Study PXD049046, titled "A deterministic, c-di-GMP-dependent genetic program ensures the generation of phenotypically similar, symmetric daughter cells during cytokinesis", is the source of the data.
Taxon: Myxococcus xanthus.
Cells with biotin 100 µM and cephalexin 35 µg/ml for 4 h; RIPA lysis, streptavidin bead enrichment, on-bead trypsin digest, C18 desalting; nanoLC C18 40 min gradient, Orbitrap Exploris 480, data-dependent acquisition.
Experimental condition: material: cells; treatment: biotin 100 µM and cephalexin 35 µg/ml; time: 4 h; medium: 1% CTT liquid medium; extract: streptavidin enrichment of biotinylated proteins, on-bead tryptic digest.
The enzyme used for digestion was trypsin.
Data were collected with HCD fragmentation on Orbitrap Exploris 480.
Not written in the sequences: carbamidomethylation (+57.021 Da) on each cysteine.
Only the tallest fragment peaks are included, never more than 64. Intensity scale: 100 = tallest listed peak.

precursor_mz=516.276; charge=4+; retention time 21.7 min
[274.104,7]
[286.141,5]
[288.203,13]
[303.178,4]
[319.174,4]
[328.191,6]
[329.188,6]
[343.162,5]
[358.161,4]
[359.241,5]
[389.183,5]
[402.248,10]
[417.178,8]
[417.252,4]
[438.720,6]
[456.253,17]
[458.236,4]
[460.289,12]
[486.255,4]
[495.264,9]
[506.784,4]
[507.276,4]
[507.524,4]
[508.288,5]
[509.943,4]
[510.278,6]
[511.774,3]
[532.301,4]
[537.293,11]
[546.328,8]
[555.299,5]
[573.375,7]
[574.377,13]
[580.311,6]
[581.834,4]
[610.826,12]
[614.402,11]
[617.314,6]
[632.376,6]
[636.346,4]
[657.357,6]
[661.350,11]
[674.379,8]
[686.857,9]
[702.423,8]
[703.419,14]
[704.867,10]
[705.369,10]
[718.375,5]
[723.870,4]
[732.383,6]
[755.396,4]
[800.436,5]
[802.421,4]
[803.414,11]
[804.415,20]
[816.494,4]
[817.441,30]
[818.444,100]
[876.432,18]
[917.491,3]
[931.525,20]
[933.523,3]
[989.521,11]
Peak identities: y2 = 288.203 | y3 = 359.241 | y9^2+ = 537.293 | y10^2+ = 610.826 | y11^2+ = 661.350 | y12^2+ = 704.867 | y13^2+ = 755.396 | b5 = 456.253 | b10 = 989.521 | b10^2+ = 495.264 | b7-H2O = 636.346 | b7-NH3^2+ = 319.174 | b10-H2O^2+ = 486.255 | precursor-H2O^4+ = 511.774 | internal-PTS = 286.141 | y12^2+ isotope = 705.369
Shortlist: {"KAQGAPTSTFNRPFAEALR": "probable, 90%"}
Modified residues: none
Formula: C91H144N28O27
Matched intensity: 23%
Bond coverage: 8 of 18
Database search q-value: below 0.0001
Order not shown by the fragments: K1-A5, N11-E16, L18-R19